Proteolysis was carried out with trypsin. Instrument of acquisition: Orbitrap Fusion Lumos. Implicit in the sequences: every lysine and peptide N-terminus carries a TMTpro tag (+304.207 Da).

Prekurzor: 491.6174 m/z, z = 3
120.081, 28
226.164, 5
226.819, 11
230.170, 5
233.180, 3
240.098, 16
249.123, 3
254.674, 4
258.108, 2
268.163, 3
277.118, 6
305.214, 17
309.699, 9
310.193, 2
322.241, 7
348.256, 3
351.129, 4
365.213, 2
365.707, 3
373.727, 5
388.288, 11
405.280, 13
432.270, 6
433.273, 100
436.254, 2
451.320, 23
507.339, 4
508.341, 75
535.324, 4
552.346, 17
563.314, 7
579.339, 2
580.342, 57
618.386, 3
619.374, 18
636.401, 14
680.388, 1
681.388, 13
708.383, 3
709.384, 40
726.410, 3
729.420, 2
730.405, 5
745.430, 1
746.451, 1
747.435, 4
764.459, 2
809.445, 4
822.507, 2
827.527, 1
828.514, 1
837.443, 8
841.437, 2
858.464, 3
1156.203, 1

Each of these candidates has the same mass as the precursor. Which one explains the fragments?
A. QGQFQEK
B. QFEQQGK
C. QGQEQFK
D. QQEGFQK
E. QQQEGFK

QFEQQGK, labeled B. The b and y ion matches total 3 for A, 10 for B, 3 for C, 3 for D and 3 for E.

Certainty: 98%
Peak labels:
- 451.320: y1+
- 226.164: y1++
- 508.341: y2+
- 254.674: y2++
- 636.401: y3+
- 764.459: y4+
- 433.273: b1+
- 580.342: b2+
- 709.384: b3+
- 837.443: b4+
- 618.386: y3-H2O+
- 619.374: y3-NH3+
- 310.193: y3-NH3++
- 746.451: y4-H2O+
- 747.435: y4-NH3+
- 563.314: b2-NH3+
- 405.280: a1+
- 552.346: a2+
- 681.388: a3+
- 809.445: a4+
- 240.098: internal EQ-H2O
- 249.123: internal FE-CO
- 258.108: internal EQ
- 277.118: internal FE
- 120.081: immonium F
- 305.214: intact tag